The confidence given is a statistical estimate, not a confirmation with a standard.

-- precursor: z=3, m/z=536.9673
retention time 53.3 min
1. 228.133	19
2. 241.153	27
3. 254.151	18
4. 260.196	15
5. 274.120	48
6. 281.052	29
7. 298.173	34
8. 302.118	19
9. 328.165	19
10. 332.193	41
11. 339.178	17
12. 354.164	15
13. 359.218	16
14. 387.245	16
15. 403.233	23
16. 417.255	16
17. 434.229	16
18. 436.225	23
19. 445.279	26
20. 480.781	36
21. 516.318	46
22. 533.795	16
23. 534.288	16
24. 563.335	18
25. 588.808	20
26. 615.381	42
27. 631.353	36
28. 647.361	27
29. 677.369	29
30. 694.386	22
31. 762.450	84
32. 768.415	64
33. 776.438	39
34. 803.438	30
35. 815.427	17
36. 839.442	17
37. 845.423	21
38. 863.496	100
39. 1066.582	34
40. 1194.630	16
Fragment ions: 332.193 is y3, 445.279 is y4, 631.353 is y5, 768.415 is y6, 839.442 is y7, 1066.582 is y9, 533.795 is y9++, 1194.630 is y10, 647.361 is y11++, 298.173 is b3-H2O
Interpretation: TTLVQNLAHWIGQK, 0.99
Chemical formula: C73H117N21O20 | Cleavages seen: 8 of 13

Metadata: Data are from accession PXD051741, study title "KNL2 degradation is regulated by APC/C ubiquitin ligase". The biological source of the sample is Arabidopsis thaliana. Sample conditions: extract: IgG bead affinity purification, in-gel tryptic digest. Digest: trypsin. Instrument = maXis.